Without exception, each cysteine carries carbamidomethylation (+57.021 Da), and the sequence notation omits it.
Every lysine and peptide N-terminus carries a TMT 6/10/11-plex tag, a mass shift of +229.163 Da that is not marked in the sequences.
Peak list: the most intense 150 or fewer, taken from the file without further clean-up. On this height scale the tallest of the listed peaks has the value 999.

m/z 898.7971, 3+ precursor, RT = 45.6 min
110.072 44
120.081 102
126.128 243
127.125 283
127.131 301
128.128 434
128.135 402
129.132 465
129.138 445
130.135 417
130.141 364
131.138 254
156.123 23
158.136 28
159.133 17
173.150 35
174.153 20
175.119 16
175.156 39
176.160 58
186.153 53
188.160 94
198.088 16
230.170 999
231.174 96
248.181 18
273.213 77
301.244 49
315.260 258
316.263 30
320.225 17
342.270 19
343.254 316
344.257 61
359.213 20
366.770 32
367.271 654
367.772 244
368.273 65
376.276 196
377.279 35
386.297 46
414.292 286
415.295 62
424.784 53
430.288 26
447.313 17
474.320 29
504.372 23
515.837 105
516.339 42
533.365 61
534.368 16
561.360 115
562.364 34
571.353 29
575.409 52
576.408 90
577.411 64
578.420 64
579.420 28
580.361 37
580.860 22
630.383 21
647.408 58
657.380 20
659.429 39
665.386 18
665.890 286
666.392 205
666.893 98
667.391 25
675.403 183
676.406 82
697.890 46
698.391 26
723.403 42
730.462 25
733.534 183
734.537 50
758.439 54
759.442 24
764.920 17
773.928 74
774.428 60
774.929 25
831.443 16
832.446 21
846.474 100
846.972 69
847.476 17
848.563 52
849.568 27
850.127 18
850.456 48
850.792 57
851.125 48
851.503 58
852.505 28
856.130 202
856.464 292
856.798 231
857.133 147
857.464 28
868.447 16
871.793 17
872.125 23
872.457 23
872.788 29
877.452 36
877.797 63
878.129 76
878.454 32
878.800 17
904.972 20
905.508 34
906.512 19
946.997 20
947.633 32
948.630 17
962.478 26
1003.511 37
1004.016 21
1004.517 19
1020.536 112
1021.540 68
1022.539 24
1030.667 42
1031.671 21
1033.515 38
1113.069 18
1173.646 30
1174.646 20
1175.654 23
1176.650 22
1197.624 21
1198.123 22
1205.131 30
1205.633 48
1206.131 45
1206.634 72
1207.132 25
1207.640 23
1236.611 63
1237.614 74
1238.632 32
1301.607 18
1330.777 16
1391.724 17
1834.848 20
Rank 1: IAFNM[Oxidation]FDTDGNEM[Oxidation]VDKK (99%)
PTMs: oxidation on M5 and oxidation on M13
Calculated monoisotopic mass: 2693.3649 Da
Intensity explained: 70%
Cleavages seen: 9 of 16
Organism: Mus musculus
Precursor neutral mass: 2693.369 Da
Order taken from the database: M5-D9, G10-M13
Interpreted peaks: 120.08 imm F, 126.13 reporter, 127.13 reporter, 127.13 reporter, 128.13 reporter, 128.14 reporter, 129.13 reporter, 129.14 reporter, 130.14 reporter, 130.14 reporter, 131.14 reporter, 230.17 cleaved tag, 231.17 cleaved tag iso1, 315.26 a1, 316.26 a1 iso1, 343.25 b1, 344.26 b1 iso1, 367.27 y2 2+, 367.77 y2 2+ iso1, 368.27 y2 2+ iso2, 376.28 y1, 377.28 y1 iso1, 386.30 a2, 414.29 b2, 415.30 b2 iso1, 424.78 y3 2+, 474.32 y4 2+, 533.37 a3, 534.37 a3 iso1, 561.36 b3, 562.36 b3 iso1, 647.41 a4, 665.89 y8-CH4SO 2+, 666.39 y8-CH4SO 2+ iso1, 666.89 y8-CH4SO 2+ iso2, 667.39 y8-CH4SO 2+ iso3, 675.40 b4, 676.41 b4 iso1, 697.89 y8 2+, 698.39 y8 2+ iso1, 733.53 y2, 734.54 y2 iso1, 758.44 b5-CH4SO, 759.44 b5-CH4SO iso1, 848.56 y3, 849.57 y3 iso1, 905.51 b6-CH4SO, 906.51 b6-CH4SO iso1, 947.63 y4, 948.63 y4 iso1, 1020.54 b7-CH4SO, 1021.54 b7-CH4SO iso1, 1022.54 b7-CH4SO iso2, 1030.67 y5-CH4SO, 1031.67 y5-CH4SO iso1, 1236.61 b9-CH4SO, 1237.61 b9-CH4SO iso1, 1330.78 y8-CH4SO

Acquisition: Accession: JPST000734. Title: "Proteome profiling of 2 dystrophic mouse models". Source organism: Mus musculus. Proteolysis was carried out with trypsin. Mass spectrometer: Q Exactive. Fragmentation method: HCD.